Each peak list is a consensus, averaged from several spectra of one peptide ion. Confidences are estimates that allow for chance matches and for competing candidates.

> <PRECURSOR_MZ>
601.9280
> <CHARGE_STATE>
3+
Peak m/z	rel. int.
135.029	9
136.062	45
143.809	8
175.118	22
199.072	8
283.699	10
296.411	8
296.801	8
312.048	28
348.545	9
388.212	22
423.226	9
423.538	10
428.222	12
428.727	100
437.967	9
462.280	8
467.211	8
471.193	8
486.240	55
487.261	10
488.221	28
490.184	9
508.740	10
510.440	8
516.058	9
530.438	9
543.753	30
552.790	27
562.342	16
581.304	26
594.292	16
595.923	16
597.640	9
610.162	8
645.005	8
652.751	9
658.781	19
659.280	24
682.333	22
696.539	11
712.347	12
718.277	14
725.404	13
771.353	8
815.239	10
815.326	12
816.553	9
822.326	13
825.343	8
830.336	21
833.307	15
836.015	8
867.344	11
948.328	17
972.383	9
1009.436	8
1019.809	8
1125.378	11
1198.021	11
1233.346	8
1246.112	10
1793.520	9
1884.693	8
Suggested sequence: (+144.10)-NNDDDDDMYK(+144.10)DR
Match confidence: 99%
Formula: C66[13C]6H110N20[15N]2O30S
Monoisotopic mass: 1802.7621 Da
Protein match: Probable ATP-dependent helicase PF08_0048 (PF08_0048, C0H4W3)
Stretches of unproven order: N1-D3, K10-D11
Ions assigned:
y_1 175.118
y_5^2 428.727
b_3-17 471.193
y_6^2 486.240
b_3 488.221
y_7^2 543.753
y_3 562.342
prec-18^3 595.923
y_9^2 658.781
y_9^2 13C 659.280
int DMYK(+144.10) 682.333
b_5 718.277
y_4 725.404
b_11^2 815.326
b_6 833.307
b_7 948.328

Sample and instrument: Taxon: Plasmodium falciparum. Precursor fragmentation: HCD.